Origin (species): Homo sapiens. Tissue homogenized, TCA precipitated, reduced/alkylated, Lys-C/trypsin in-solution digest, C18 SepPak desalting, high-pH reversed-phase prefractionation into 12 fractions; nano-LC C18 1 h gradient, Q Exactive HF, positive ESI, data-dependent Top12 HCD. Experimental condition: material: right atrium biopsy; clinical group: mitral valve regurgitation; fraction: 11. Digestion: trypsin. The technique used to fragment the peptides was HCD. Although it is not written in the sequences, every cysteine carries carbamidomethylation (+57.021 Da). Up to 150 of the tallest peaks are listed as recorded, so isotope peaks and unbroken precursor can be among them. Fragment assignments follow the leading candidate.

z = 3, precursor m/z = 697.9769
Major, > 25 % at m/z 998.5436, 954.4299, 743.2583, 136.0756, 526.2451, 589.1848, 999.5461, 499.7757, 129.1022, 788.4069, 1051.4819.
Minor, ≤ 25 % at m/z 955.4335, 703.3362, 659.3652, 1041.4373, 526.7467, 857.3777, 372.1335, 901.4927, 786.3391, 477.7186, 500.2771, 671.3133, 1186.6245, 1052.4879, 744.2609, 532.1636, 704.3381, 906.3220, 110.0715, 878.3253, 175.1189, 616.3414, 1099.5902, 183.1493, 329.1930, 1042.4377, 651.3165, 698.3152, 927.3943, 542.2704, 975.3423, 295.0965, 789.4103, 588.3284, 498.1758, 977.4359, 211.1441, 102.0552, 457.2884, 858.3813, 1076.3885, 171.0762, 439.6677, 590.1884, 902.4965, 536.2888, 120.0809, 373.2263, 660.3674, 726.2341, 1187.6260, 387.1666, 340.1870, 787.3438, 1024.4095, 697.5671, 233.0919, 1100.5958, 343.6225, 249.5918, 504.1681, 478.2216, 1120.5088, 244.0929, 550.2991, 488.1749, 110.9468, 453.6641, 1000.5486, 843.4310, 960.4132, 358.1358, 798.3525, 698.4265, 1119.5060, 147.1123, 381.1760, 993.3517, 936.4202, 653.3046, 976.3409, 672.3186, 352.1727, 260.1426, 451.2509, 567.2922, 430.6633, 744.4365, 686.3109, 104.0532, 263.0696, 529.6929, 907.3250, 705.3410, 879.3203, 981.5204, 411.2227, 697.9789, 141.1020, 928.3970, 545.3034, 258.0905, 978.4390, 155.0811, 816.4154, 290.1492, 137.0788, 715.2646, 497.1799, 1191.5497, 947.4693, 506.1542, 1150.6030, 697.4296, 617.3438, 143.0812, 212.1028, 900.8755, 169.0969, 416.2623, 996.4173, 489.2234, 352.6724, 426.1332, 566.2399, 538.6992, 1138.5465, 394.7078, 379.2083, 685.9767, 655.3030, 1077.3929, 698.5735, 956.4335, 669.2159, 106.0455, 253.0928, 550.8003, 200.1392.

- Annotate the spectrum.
  102.0552 (E immonium), 104.0532 (M immonium), 120.0809 (F immonium), 136.0756 (Y immonium), 137.0788 (Y immonium M+1), 175.1189 (y(1)+), 260.1426 (b(2)+), 373.2263 (b(3)+), 379.2083 (y(3)+), 381.1760 (int PPAD), 426.1332 (int YDM[Oxidation]), 477.7186 (y(8)++), 478.2216 (y(8)++ M+1), 506.1542 (int DM[Oxidation]EN), 526.2451 (y(9)++), 526.7467 (y(9)++ M+1), 536.2888 (b(4)+), 542.2704 (y(4)+), 651.3165 (b(5)+), 653.3046 (y(5)-H2O+), 671.3133 (y(5)+), 672.3186 (y(5)+ M+1), 697.9789 (parent+++), 786.3391 (y(6)+), 787.3438 (y(6)+ M+1), 798.3525 (b(6)+), 857.3777 (y(7)+), 858.3813 (y(7)+ M+1), 927.3943 (b(7)+), 928.3970 (b(7)+ M+1), 936.4202 (y(8)-H2O+), 954.4299 (y(8)+), 955.4335 (y(8)+ M+1), 956.4335 (y(8)+ M+2), 977.4359 (b(8)-CH4SO+), 978.4390 (b(8)-CH4SO+ M+1), 1024.4095 (b(8)-NH3+), 1041.4373 (b(8)+), 1042.4377 (b(8)+ M+1), 1051.4819 (y(9)+), 1052.4879 (y(9)+ M+1)

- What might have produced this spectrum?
  KMLYDM[Oxidation]ENPPADEYFGR
Confidence in the match: near certain, 99%
Other possibilities: nothing close

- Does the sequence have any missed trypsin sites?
  The number of missed sites is 1: after K1.

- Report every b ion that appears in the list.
  b2, b3, b4, b5, b6, b7 and b8.

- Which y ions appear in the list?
  y1, y3, y4, y5, y6, y7, y8 and y9.